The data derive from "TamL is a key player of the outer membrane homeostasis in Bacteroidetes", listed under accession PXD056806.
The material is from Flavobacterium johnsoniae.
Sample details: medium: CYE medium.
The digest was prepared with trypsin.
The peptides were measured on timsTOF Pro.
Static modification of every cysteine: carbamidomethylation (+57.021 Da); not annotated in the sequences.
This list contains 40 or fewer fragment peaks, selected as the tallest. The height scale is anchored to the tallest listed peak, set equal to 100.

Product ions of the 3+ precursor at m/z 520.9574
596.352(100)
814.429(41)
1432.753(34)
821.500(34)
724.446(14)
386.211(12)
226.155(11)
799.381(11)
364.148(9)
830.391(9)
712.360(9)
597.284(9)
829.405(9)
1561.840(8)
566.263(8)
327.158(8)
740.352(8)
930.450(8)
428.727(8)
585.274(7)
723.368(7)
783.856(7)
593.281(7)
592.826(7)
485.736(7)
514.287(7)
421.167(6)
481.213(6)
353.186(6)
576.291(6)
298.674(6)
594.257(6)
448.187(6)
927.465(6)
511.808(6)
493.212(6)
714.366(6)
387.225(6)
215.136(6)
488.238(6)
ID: KTFESFPKPLPNR
Certainty: 0.99
Modifications: none; Matched intensity: 52%; Backbone bonds with an ion: 7 of 12; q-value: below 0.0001; Observed mass: 1559.850 Da
Matched peaks: y3+ 386.211; y5+ 596.352; y5++ 298.674; y6+ 724.446; y7+ 821.500; y10++ 592.826; y12+ 1432.753; b5+ 593.281; b6+ 740.352; a6+ 712.360; PK internal 226.155; FES internal 364.148